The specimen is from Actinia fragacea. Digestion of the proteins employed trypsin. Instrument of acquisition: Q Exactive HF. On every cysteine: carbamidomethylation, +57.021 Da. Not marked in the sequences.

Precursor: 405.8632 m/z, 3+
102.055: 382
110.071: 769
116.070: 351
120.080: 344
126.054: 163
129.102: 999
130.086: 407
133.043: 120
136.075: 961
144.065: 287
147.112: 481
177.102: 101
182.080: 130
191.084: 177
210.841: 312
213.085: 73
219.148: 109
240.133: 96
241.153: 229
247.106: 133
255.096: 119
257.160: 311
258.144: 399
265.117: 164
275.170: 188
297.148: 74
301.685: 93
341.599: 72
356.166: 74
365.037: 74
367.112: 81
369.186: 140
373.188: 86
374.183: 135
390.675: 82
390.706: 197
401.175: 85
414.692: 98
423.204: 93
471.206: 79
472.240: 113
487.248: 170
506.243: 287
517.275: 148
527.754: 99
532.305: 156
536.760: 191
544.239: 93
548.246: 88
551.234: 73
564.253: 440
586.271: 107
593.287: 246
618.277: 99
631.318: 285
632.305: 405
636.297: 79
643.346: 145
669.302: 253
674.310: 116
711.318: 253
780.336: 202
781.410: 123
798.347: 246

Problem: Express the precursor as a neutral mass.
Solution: In daltons, 1214.568, from (m/z − 1.00728) × 3.

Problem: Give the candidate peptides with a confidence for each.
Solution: (ac)-TEYHRPDQK
Confidence: 0.99

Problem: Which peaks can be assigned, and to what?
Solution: 102.055 [imm E]; 110.071 [imm H]; 116.070 [a1]; 129.102 [y1-H2O]; 130.086 [y1-NH3]; 136.075 [imm Y]; 144.065 [b1]; 147.112 [y1]; 255.096 [b2-H2O]; 257.160 [y2-H2O]; 258.144 [y2-NH3]; 275.170 [y2]; 356.166 [b5-H2O^2+]; 369.186 [internal RPD]; 390.706 [y6^2+]; 471.206 [b7^2+]; 472.240 [y7^2+]; 487.248 [y4]; 506.243 [internal HRPD]; 527.754 [y8-H2O^2+]; 536.760 [y8^2+]; 586.271 [internal EYHR]; 643.346 [y5]; 711.318 [b5-H2O]

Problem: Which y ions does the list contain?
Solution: y1, y2, y4, y5, y6, y7 and y8.